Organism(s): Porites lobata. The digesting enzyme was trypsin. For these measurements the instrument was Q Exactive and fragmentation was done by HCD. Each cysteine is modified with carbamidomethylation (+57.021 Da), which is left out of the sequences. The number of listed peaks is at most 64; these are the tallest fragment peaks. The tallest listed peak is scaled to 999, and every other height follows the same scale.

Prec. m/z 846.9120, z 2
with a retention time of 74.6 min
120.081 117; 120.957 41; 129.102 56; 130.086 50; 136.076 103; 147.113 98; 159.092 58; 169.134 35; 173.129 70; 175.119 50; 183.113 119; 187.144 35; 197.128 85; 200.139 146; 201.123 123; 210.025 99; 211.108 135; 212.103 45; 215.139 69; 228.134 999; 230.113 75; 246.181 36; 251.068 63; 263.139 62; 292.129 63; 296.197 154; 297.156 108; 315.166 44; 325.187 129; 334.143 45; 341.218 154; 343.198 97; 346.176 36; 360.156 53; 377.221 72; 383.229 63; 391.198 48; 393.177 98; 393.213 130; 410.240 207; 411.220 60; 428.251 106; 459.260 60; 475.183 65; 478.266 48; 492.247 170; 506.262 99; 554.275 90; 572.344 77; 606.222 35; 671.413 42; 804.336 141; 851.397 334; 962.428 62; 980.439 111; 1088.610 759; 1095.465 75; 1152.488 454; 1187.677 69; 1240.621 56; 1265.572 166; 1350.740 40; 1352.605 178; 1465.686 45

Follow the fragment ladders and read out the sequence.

The 2+ precursor ion, m/z 846.9120, has neutral mass 1691.809 Da.

The y ladder begins at 19.018 (water plus a proton) and is read from the C-terminus:
y1 147.113: +128.095 = K
y2 246.181: +99.068 = V
y3 377.221: +131.040 = M
y4 492.247: +115.026 = D
y? 851.397: +359.150 = an unread stretch
y? 980.439: +129.042 = E
y? 1095.465: +115.026 = D
y? 1152.488: +57.023 = G
y? 1265.572: +113.084 = L/I
y? 1352.605: +87.033 = S
y? 1465.686: +113.081 = L/I
Subtract the last y ion from the whole peptide (MH+): 227.13 = a gap (could be A + R, or L/I + N, or Q + V, in either order)

In the b series, reading runs from the N-terminus and begins at a proton (1.007):
b2 228.134: +227.127 = a gap (could be A + R, or L/I + N, or Q + V, in either order)
b3 341.218: +113.084 = L/I
b4 428.251: +87.033 = S

These steps get as far as (227.127 Da)LSLGDE(359.150 Da)DMVK, leaving the gaps open. L stands for leucine or isoleucine, which have the same mass.

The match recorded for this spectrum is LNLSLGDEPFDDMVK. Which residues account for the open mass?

- LN: calculated 227.127, observed 227.127
- PFD: calculated 359.148, observed 359.150
Peptide mass: 1691.808 Da (calculated).

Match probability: 99%
Fragment assignments: imm(F) = 120.081, y1-H2O = 129.102, y1-NH3 = 130.086, y1 = 147.113, int(LS-CO) = 173.129, int(LS-H2O) = 183.113, a2 = 200.139, int(LS) = 201.123, b2-NH3 = 211.108, b2 = 228.134, y2 = 246.181, int(NLS-H2O) = 297.156, int(NLS) = 315.166, b3 = 341.218, int(PFD) = 360.156, y3 = 377.221, b4-H2O = 410.240, b4-NH3 = 411.220, b4 = 428.251, int(PFDD) = 475.183, y4 = 492.247, int(PFDDM) = 606.222, y7 = 851.397, y8-H2O = 962.428, y8 = 980.439, y9 = 1095.465, y10 = 1152.488, y11 = 1265.572, y12 = 1352.605, y13 = 1465.686